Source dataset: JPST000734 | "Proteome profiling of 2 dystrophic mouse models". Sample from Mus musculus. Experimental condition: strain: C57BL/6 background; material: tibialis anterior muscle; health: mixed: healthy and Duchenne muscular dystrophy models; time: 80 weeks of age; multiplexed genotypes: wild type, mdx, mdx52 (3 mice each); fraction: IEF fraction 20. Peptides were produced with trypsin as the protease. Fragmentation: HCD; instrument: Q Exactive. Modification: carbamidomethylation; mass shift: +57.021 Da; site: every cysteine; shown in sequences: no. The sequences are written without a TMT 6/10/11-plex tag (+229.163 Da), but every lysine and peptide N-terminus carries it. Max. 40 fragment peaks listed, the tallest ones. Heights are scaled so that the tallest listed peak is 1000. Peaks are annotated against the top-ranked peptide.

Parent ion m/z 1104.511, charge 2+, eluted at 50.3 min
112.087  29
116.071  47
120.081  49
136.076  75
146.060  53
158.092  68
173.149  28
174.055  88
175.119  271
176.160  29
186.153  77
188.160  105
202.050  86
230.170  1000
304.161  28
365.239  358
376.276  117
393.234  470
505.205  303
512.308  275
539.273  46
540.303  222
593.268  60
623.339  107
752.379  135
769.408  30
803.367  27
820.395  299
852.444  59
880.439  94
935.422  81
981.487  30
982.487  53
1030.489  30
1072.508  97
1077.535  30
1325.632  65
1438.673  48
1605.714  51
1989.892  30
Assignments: 175.119 -> y1 +R | 304.161 -> y2 +E | 593.268 -> y4 +AW[+31.9898] | 820.395 -> y6 +NL | 935.422 -> y7 +D | 393.234 -> b1 +Y | 540.303 -> b2 +F | 158.092 -> y1-NH3 | 505.205 -> y3-NH3 | 803.367 -> y6-NH3 | 623.339 -> b3-CH4SO | 752.379 -> b4-CH4SO | 880.439 -> b5-CH4SO | 981.487 -> b6-CH4SO | 1438.673 -> b10-CH4SO | 365.239 -> a1 | 512.308 -> a2 | 1072.508 -> prec-CH4SO²⁺ | 112.087 -> imm. R-NH3 | 120.081 -> imm. F | 136.076 -> imm. Y | 230.170 -> cleaved tag
Proposed sequence: YFM[+15.9949]EQTVEDNLAW[+31.9898]ER
ID confidence: probable
Not ruled out: none
Elemental formula: C94[13C]4H143N22[15N]O33S; Intensity explained: 80%; Cleavages seen: 7 of 14; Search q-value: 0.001; Protein match: Myomesin 2 (Myom2, Q14BI5); Protein positions: 129-143; Order not shown by the fragments: M3-E8, N10-L11, A12-W13